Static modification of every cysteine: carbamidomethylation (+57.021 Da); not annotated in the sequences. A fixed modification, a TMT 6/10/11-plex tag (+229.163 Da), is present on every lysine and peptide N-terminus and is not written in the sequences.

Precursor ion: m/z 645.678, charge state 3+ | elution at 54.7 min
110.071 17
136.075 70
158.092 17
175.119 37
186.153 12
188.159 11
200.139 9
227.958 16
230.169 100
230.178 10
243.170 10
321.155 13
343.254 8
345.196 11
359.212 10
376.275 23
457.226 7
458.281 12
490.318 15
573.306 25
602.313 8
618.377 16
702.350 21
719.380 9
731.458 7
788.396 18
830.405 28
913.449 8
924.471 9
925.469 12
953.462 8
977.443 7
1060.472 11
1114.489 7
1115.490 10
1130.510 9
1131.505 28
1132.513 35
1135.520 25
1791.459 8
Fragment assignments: 376.275: y1, 490.318: y2, 618.377: y3, 731.458: y4, 359.212: b1, 458.281: b2, 573.306: b3, 702.350: b4, 830.405: b5, 977.443: b6, 913.449: b6-CH4SO, 230.169: cleaved tag
Peptide: EVDEQM[Oxidation]LNIQNK (confidence 99%)
Mods: oxidation on M6
Elemental formula: C76[13C]8H141N19[15N]2O28S
Theoretical neutral mass: 1934.0185 Da
Cleavages seen: 10 of 11
Precursor neutral mass: 1934.012 Da

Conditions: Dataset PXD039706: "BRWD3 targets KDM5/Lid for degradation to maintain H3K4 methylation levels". Organism(s): Drosophila melanogaster. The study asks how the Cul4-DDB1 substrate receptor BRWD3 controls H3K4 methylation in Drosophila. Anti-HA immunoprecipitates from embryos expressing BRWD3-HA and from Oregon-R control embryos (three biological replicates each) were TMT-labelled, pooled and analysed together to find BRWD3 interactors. Enzymatic digestion was performed using trypsin. Fragmentation by HCD; spectra measured on Orbitrap Fusion.